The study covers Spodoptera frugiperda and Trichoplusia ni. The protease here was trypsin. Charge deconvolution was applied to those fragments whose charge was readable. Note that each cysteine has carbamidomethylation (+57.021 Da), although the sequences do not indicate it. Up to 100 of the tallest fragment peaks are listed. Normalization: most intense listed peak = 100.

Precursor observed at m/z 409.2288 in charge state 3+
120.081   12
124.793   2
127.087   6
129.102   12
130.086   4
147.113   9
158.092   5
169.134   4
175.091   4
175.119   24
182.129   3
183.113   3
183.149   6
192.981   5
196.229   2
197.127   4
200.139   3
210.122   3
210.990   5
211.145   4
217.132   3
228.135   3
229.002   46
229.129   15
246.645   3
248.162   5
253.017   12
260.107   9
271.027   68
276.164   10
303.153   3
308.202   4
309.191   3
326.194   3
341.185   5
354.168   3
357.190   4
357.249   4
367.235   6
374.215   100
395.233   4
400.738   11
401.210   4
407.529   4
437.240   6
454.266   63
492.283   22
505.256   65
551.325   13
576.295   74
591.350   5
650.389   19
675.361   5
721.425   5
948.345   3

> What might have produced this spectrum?
DKPLPVAMGAAR, 99%

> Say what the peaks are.
y1 at 175.119; y4 at 374.215; y5 at 505.256; y6 at 576.295; y7 at 675.361; b3 at 341.185; b4 at 454.266; b5 at 551.325; b5 2+ at 276.164; b6 at 650.389; b7 at 721.425; y1-NH3 at 158.092; y2-NH3 at 229.129; y4-NH3 at 357.190; b4-NH3 at 437.240; internal-PV-CO at 169.134; internal-PL-CO at 183.149; internal-PV at 197.127; internal-PL at 211.145; internal-AMG at 260.107

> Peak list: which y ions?
y1, y4, y5, y6 and y7.

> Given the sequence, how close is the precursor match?
The expected m/z is 409.2289, making the error -0.2 ppm.

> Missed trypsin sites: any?
Count: 0.